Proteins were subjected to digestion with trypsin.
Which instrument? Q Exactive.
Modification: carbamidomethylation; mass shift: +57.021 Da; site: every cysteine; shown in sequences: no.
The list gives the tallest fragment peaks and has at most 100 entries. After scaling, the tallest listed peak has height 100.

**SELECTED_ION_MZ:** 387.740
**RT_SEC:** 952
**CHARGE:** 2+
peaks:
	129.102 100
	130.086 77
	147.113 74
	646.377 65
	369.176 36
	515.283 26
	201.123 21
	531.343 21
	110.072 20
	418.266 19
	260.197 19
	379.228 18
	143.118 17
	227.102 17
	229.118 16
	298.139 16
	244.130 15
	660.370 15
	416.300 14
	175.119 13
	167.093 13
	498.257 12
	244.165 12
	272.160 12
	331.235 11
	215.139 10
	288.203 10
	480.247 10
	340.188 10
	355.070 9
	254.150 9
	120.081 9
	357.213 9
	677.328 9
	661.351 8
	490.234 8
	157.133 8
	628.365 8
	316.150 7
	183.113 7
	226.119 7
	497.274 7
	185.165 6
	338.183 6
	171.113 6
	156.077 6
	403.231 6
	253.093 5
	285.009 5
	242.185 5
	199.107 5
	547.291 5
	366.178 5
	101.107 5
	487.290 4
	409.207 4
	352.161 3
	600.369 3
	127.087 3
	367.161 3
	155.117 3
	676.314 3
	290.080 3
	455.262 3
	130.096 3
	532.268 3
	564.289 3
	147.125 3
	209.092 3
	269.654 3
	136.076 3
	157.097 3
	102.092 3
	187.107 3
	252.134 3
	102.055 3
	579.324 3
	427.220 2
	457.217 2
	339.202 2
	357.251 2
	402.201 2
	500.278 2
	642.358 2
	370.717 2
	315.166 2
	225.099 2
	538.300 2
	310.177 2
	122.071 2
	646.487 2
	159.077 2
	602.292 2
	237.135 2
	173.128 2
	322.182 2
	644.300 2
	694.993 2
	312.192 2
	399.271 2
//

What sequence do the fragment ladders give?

A neutral mass of 773.465 Da follows from the precursor at m/z 387.740 with charge 2+.

y series, read from the C-terminus, beginning at water plus a proton (19.018):
y1 147.113: +128.095 = K
y2 260.197: +113.084 = L/I
y3 331.235: +71.038 = A
y4 418.266: +87.031 = S
y6 646.377: +228.111 = perhaps D + L/I, or E + V, or M + P (order unknown)
Last y ion to whole peptide (MH+): 128.10 = K

Reading the b ions from the N-terminus, with a proton (1.007) as the start:
b2 244.130: +243.123 = perhaps D + K, or R + S (order unknown)
b3 357.213: +113.083 = L/I
b5 515.283: +158.070 = perhaps A + S, or G + T (order unknown)
b6 628.365: +113.082 = L/I
End of the b ladder to MH+ - H2O: 128.10 = K

Joining the ladders at b 244.130 and y 646.377: 115.03 = D

This spectrum was matched to KDISAIK, which has a computed mass of 773.465 Da. Note that the steps do not separate L from I.

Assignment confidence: near certain
Fragment matches: y1-H2O+ at 129.102 | y1-NH3+ at 130.086 | y1+ at 147.113 | y6+ at 646.377 | b5+ at 515.283 | y4-NH3++ at 201.123 | y4+ at 418.266 | y2+ at 260.197 | precursor-NH3++ at 379.228 | b2-NH3+ at 227.102 | internal-DI at 229.118 | internal-DIS-H2O at 298.139 | b2+ at 244.130 | b5-NH3+ at 498.257 | internal-ISA at 272.160 | y3+ at 331.235 | b3-NH3+ at 340.188 | internal-ISA-H2O at 254.150 | b3+ at 357.213 | b6+ at 628.365 | internal-DIS at 316.150 | b2-H2O+ at 226.119 | b5-H2O+ at 497.274 | y2-H2O+ at 242.185 | a1+ at 101.107 | a5+ at 487.290 | a6+ at 600.369 | b4-NH3+ at 427.220 | b3-H2O+ at 339.202 | internal-SA at 159.077